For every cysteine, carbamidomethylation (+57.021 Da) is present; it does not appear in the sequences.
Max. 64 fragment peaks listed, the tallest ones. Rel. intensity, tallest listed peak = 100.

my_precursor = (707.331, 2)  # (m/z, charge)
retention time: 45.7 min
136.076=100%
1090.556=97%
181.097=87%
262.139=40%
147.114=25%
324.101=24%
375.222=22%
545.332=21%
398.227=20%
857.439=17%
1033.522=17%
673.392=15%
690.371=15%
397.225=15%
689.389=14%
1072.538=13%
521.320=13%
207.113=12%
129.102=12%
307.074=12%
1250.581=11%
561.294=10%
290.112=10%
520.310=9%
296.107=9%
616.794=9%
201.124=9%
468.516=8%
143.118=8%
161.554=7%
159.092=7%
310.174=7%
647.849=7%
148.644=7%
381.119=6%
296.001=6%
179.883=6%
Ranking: {"YCGGTWRGTIDK": "firm, 99%"}
Modifications: only the fixed ones
Calculated mass: 1412.6507 Da
Explained intensity: 56%
From protein: alpha-amylase (AO090003001498, Q2UIS5)
Location: 60-71
Taxon: Aspergillus oryzae
Precursor neutral mass: 1412.647 Da
Stretches of unproven order: G4-W6, R7-T9
Peak identities:
129.10,y1-18
136.08,Imm-Y
147.11,y1
159.09,Imm-W
262.14,y2
296.11,a2
324.10,b2
375.22,y3
381.12,b3
616.79,y11-18^2+
689.39,y6
1033.52,y9
1072.54,y10-18
1090.56,y10
1250.58,y11

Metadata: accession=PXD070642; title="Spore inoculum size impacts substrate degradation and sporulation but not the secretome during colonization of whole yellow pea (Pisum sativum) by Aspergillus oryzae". The study's record names Lathyrus oleraceus and Aspergillus oryzae RIB40. Aqueous extracts of colonized peas; SDC lysis, TCEP/CAA reduction-alkylation, Lys-C/trypsin digestion, C18 cleanup; nanoLC C18 85 min gradient, Orbitrap Exploris 480 DDA HCD, technical triplicates. Recorded for this sample: material: aqueous extract of colonized pea; time: 7 days; medium: whole yellow pea (solid-state fermentation). The proteins had been digested by trypsin. Spectra from Orbitrap Exploris 480.